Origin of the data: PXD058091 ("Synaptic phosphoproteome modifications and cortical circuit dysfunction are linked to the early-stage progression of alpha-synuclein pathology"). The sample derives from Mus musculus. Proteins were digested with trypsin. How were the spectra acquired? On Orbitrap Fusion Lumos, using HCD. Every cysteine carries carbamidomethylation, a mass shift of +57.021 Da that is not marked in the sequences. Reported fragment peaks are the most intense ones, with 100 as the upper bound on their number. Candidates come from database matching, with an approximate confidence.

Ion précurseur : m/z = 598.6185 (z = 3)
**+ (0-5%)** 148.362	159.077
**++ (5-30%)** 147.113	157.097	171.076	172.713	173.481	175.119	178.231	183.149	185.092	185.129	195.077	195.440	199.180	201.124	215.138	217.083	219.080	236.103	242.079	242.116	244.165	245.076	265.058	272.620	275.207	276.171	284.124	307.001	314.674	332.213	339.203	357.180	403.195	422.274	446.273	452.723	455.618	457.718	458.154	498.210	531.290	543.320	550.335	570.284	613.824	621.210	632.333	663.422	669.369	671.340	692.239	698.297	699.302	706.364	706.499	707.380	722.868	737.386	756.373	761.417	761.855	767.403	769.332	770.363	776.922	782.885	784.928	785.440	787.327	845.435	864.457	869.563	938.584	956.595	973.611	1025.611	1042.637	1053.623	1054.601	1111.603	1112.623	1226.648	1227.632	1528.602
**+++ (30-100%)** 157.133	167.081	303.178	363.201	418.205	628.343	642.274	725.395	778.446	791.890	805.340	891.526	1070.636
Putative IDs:
* LAS(ph)TDDGYIDLQFKK (0.60)
* LAST(ph)DDGYIDLQFKK (0.40)
Organism: Mus musculus
Ion assignments for the leading candidate: 778.446 is y6; 891.526 is y7; 805.340 is b8-98; 157.133 is a2; 791.890 is y14-98^2+; 642.274 is b7-98; 663.422 is y5; 756.373 is y13-98^2+; 422.274 is y3; 275.207 is y2; 1111.603 is y9; 147.113 is y1; 185.129 is b2; 550.335 is y4; 1054.601 is y8; 613.824 is y10^2+; 1226.648 is y10; 446.273 is y7^2+; 761.417 is y6-17; 671.340 is y11^2+; 332.213 is y5^2+